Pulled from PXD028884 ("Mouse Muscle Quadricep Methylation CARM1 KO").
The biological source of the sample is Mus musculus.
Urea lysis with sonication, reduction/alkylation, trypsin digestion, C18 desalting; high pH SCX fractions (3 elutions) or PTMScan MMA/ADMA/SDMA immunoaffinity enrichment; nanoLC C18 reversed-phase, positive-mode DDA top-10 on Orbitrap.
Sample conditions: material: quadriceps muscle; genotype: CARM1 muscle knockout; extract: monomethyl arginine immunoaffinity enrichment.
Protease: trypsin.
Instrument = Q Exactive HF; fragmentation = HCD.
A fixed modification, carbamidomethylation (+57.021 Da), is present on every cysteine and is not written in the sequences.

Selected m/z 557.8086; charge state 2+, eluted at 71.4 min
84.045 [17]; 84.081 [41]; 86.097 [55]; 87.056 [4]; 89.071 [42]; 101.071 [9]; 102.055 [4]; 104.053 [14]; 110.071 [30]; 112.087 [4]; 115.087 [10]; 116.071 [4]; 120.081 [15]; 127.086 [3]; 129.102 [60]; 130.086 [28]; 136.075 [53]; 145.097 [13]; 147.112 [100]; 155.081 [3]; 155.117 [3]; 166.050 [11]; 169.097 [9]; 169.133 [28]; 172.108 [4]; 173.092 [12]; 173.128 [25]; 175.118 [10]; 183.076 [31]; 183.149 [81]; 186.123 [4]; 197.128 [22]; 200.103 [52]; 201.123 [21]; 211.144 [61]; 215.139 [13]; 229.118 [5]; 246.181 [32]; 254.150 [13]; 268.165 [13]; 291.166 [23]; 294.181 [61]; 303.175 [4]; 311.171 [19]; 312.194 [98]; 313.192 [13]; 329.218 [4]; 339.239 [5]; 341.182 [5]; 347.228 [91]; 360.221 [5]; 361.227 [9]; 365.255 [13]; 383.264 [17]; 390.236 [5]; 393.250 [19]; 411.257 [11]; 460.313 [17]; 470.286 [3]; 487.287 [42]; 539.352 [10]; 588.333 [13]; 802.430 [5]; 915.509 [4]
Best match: AQIDVTPVGSK (confidence 99%)
Modified residues: none
Theoretical neutral mass: 1113.6030 Da
Share of listed intensity explained: 35%
Cleavages seen: 7 of 10
Measured neutral mass: 1113.603 Da
Ions assigned:
- 147.112: y1
- 291.166: y3
- 390.236: y4
- 487.287: y5
- 588.333: y6
- 802.430: y8
- 915.509: y9
- 200.103: b2
- 129.102: y1-H2O
- 130.086: y1-NH3
- 183.076: b2-NH3
- 172.108: a2
- 254.150: PVG internal
- 341.182: PVGS internal
- 84.045: immonium Q-NH3
- 84.081: immonium K-NH3
- 86.097: immonium L/I
- 101.071: immonium Q